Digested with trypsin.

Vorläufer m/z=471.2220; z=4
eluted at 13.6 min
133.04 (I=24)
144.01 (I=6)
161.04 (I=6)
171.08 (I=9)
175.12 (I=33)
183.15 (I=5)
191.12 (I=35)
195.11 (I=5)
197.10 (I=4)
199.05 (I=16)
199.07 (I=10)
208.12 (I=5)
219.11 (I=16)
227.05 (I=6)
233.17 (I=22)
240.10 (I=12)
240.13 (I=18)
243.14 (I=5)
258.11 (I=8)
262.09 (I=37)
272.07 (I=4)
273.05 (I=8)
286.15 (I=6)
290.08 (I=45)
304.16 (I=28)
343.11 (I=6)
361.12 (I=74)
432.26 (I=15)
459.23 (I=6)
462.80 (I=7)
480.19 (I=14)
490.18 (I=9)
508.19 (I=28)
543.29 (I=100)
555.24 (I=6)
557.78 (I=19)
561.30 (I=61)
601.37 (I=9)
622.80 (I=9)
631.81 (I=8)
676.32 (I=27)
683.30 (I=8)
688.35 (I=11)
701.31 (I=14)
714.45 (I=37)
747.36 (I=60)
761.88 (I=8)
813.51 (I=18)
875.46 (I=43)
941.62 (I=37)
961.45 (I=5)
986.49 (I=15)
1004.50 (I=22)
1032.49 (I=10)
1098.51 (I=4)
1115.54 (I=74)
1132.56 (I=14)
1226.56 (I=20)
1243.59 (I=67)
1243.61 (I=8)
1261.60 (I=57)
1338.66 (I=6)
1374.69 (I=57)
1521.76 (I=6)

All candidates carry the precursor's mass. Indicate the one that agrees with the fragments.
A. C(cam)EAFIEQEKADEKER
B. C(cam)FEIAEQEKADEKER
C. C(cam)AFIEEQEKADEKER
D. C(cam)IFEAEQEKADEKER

A
b and y ions matched: 15 for A, 10 for B, 10 for C and 10 for D.

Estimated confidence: 99%
Ions assigned:
m/z 133.04: a1
m/z 175.12: y1
m/z 191.12: internal AF-28
m/z 208.12: y3-17^2
m/z 219.11: internal AF
m/z 240.10: internal EQ-18
m/z 243.14: internal IE
m/z 258.11: internal EQ
m/z 262.09: a2
m/z 272.07: b2-18
m/z 286.15: y2-18
m/z 290.08: b2
m/z 304.16: y2
m/z 343.11: b3-18
m/z 361.12: b3
m/z 432.26: y3
m/z 480.19: a4
m/z 490.18: b4-18
m/z 508.19: b4
m/z 543.29: y4-18
m/z 557.78: y9-18^2
m/z 561.30: y4
m/z 676.32: y5
m/z 747.36: y6
m/z 875.46: y7
m/z 986.49: y8-18
m/z 1004.50: y8
m/z 1115.54: y9-17
m/z 1132.56: y9
m/z 1243.59: y10-18
m/z 1261.60: y10
m/z 1374.69: y11
m/z 1521.76: y12